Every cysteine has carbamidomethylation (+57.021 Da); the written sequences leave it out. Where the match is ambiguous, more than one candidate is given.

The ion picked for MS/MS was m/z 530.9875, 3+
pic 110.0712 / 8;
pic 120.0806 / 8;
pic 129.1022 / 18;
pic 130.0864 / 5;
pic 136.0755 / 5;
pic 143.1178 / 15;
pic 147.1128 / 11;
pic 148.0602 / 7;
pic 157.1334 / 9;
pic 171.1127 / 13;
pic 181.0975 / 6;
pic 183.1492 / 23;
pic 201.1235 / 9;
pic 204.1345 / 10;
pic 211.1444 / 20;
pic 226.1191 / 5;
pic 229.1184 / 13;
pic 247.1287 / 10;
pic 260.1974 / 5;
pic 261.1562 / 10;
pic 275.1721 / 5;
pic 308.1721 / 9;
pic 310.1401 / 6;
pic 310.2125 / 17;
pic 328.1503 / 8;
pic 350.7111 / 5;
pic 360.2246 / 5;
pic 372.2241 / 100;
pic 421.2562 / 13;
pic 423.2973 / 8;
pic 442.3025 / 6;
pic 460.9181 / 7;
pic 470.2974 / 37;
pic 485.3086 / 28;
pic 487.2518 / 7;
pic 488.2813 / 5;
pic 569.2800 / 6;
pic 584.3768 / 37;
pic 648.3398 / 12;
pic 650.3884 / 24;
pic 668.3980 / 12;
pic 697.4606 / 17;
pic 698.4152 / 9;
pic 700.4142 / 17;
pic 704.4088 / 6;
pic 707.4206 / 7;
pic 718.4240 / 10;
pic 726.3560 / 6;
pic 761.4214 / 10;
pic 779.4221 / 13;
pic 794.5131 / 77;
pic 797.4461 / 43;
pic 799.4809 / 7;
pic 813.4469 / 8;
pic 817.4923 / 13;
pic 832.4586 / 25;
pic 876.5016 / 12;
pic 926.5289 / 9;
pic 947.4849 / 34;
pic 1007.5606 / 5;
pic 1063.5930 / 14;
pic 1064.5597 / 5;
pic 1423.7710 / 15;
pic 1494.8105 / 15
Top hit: KLEVPTEPLVIPAGK
ID confidence: 0.99
Modified residues: none
Molecular formula: C74H127N17O21
Precursor error: +0.9 ppm
Intensity explained: 57%
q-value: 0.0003
Precursor neutral mass: 1589.941 Da
Order not shown by the fragments: K1-V4, P5-T6
Annotation: 129.1022 is y(1)-H2O+ | 130.0864 is y(1)-NH3+ | 147.1128 is y(1)+ | 183.1492 is PL-CO internal | 201.1235 is EV-CO internal | 204.1345 is y(2)+ | 211.1444 is PL internal | 226.1191 is PAG internal | 229.1184 is EV internal | 275.1721 is y(3)+ | 310.1401 is PTE-H2O internal | 310.2125 is PLV internal | 328.1503 is PTE internal | 372.2241 is y(4)+ | 423.2973 is PLVI internal | 442.3025 is a(4)+ | 470.2974 is b(4)+ | 485.3086 is y(5)+ | 584.3768 is y(6)+ | 650.3884 is b(6)-H2O+ | 668.3980 is b(6)+ | 697.4606 is y(7)+ | 794.5131 is y(8)+ | 797.4461 is b(7)+

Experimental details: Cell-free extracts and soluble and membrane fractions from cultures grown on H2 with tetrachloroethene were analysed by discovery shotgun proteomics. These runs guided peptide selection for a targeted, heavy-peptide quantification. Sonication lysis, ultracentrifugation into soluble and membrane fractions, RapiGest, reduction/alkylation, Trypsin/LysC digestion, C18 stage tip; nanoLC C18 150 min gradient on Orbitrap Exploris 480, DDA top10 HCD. The proteins were cleaved with trypsin. The data come from Orbitrap Exploris 480.